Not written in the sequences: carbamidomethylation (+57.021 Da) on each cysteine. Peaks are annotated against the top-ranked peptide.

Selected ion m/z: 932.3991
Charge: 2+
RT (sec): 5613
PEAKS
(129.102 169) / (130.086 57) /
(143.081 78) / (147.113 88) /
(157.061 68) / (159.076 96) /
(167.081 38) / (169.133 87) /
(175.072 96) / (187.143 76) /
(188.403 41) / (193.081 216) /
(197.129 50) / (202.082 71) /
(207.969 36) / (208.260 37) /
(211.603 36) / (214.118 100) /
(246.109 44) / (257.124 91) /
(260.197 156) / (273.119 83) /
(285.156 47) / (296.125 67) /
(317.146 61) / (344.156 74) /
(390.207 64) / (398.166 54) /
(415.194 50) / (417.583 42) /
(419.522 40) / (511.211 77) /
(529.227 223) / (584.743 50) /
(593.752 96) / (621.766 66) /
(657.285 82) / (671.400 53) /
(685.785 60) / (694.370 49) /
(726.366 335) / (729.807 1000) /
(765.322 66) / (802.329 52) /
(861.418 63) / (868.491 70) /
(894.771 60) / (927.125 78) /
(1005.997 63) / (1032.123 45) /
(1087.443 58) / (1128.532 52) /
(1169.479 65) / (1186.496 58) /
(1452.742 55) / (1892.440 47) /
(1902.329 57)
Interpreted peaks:
193.08,y2 +SS
529.23,b6
657.29,b8 +GA
1087.44,b12
1186.50,b13 +V
175.07,y2-H2O
317.15,y4-H2O
511.21,b6-H2O
1169.48,b13-NH3
246.11,a3
Matches:
* TDGPSAGASNDNVSNAAAASS - 0.90
Cleavages seen: 5 of 20
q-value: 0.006

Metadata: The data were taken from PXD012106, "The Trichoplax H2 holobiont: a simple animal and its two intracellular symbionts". The origin of the sample is Trichoplax sp. H2. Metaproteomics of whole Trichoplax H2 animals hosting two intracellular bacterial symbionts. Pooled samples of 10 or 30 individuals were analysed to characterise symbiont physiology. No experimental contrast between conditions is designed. Conditions of this sample: material: whole animals. The digesting enzyme was trypsin. Fragment spectra were generated by HCD and measured on Q Exactive.